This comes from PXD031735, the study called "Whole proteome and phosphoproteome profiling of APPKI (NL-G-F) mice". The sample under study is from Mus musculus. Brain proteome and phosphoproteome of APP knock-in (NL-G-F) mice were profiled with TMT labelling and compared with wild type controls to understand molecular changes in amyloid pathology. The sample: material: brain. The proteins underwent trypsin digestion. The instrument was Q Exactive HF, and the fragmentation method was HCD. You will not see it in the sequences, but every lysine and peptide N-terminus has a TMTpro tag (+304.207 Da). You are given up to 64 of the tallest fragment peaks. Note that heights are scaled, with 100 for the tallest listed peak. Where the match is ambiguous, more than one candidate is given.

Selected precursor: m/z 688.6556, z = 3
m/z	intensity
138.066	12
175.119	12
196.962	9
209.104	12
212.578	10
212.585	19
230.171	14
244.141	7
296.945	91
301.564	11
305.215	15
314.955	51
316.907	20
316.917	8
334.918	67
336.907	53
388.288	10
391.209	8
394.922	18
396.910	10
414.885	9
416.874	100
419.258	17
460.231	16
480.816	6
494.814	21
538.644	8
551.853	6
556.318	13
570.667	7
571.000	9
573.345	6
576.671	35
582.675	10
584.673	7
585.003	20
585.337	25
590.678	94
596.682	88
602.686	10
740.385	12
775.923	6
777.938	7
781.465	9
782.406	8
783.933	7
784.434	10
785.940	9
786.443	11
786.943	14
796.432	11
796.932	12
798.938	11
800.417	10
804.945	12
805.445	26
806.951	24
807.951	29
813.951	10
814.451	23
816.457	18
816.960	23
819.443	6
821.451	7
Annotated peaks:
y1	175.119
b1	419.258
b2	556.318
b3++	494.814
y2-H3PO4	244.141
y3-H3PO4	391.209
tag ion	305.215
Proposed peptide: NHKPS[+79.9663]RS[+79.9663]FS[+79.9663]R
Match confidence: likely, 70%
Close rivals: other, unlikely, 30%
Measured neutral mass: 2062.945 Da